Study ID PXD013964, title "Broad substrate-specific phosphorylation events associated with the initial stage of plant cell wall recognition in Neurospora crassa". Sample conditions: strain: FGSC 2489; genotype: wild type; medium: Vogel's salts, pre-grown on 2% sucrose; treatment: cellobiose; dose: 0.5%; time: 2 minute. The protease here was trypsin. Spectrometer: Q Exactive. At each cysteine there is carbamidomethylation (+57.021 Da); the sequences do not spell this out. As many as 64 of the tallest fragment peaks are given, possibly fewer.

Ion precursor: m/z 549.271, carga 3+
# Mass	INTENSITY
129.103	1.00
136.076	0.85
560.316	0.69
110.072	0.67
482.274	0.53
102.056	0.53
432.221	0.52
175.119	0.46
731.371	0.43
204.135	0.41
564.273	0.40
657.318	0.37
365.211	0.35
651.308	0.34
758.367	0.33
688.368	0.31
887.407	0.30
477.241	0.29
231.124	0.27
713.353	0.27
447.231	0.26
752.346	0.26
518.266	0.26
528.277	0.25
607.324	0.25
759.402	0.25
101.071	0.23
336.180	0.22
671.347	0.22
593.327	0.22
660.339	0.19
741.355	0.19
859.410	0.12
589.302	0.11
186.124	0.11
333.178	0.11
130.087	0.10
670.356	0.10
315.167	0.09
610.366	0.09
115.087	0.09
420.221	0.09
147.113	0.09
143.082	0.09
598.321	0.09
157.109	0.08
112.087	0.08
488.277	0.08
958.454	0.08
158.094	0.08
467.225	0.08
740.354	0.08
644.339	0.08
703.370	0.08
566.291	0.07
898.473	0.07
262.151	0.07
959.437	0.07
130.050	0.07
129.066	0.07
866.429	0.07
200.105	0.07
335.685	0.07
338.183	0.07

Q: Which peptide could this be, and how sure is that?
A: ERLEETEAQKQER
Conf.: 90%

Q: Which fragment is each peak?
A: 101.071 -> imm Q | 102.056 -> a1 | 112.087 -> imm R-17 | 157.109 -> y1-18 | 158.094 -> y1-17 | 175.119 -> y1 | 335.685 -> y5-18(2+) | 336.180 -> y5-17(2+) | 432.221 -> y3 | 528.277 -> b4 | 560.316 -> y4 | 657.318 -> b5 | 670.356 -> y5-18 | 671.347 -> y5-17 | 688.368 -> y5 | 740.354 -> b6-18 | 758.367 -> b6 | 759.402 -> y6 | 859.410 -> a7 | 887.407 -> b7 | 958.454 -> b8

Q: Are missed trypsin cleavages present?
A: Missed sites: 2, after R2 and K10.

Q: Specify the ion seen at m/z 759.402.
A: The ion at m/z 759.402 is y6, corresponding to the last 6 residues (AQKQER), charge 1+.

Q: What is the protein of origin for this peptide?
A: GTP cyclohydrolase 1 (gch-1, P51599), residues 116 to 128.